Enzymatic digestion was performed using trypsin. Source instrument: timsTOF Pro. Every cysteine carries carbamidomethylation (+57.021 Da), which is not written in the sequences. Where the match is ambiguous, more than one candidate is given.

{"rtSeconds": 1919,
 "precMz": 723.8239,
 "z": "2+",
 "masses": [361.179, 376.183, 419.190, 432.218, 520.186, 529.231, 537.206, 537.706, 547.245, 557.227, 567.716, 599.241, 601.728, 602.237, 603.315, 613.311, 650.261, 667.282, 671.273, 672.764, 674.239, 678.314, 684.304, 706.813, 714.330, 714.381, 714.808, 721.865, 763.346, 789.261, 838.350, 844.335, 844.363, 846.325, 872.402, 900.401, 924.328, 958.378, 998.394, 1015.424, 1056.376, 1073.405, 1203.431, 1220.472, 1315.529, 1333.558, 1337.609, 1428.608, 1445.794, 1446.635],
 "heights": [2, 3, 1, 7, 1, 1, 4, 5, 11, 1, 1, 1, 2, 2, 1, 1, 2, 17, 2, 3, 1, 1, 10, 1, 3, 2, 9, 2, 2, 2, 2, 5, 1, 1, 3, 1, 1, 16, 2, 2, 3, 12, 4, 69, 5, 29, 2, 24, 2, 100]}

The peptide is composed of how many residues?
12 residues in total.

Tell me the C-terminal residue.
R, that is, arginine.

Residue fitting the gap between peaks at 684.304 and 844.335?
Spacing 160.031 -> cysteine (C) with carbamidomethylation, residue mass 160.031.

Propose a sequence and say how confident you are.
LLFDNCHDAADR
Assignment confidence: 0.99
Alternative assignments: n/a

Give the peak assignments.
y3 +ADR 361.18, y4 +A 432.22, y5 +D 547.25, y6 +H 684.30, y7 +C 844.34, y8 +N 958.38, y9 +D 1073.41, y9^2 537.21, y10 +F 1220.47, y11 +L 1333.56, y11^2 667.28, b5 603.32, b6 +C 763.35, b7 +H 900.40, b8 +D 1015.42, y5-H2O 529.23, y9-NH3 1056.38, b8-NH3 998.39, a7 872.40, precursor 1446.64, internal LFD 376.18, y9^2 iso1 537.71

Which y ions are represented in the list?
y3, y4, y5, y6, y7, y8, y9, y10 and y11.